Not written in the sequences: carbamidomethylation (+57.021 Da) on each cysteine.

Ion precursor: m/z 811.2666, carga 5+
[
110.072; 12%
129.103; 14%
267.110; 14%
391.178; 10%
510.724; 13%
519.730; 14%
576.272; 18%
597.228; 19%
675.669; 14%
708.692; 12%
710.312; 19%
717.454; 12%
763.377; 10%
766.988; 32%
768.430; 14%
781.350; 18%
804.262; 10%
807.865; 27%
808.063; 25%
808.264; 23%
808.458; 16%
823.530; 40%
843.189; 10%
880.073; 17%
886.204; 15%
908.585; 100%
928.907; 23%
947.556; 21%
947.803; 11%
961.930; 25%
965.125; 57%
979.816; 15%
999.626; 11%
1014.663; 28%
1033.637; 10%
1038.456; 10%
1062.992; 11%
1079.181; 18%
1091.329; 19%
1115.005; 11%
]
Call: HEDTNLASSTIVKEGANKEVLGILVSYRVKVKLVVSR, probability 0.90
Modifications: none; Precursor mass error: +4.3 ppm; Species: Homo sapiens; Neutral mass: 4051.297 Da; Order not fixed by the main ion series: H1-E2, D3-N5, S8-T10, G15-K18, S26-R37
Peak assignments: y16++ 908.585, y17++ 965.125, y14++ 823.530, y13++ 766.988, y18++ 1014.663, precursor-NH3^5 807.865, precursor-NH3^5 isotope 808.063, y26+++ 961.930, precursor-NH3^5 2nd isotope 808.264, y25+++ 928.907, b6 710.312, y30+++ 1091.329, b5 597.228, b11-H2O++ 576.272, b7 781.350, y19++ 1079.181, y15++ 880.073, precursor-NH3^5 3rd isotope 808.458, y24+++ 886.204, b2 267.110, b10-H2O++ 519.730, b19+++ 675.669, y12++ 717.454, b20+++ 708.692, Imm-H 110.072, y31+++ 1115.005, y27+++ 999.626, b7++ 391.178, b10-H2O 1038.456, y23+++ 843.189, b14++ 763.377

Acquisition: Organism of origin: Homo sapiens. Proteins were subjected to digestion with trypsin. Precursors were fragmented using HCD.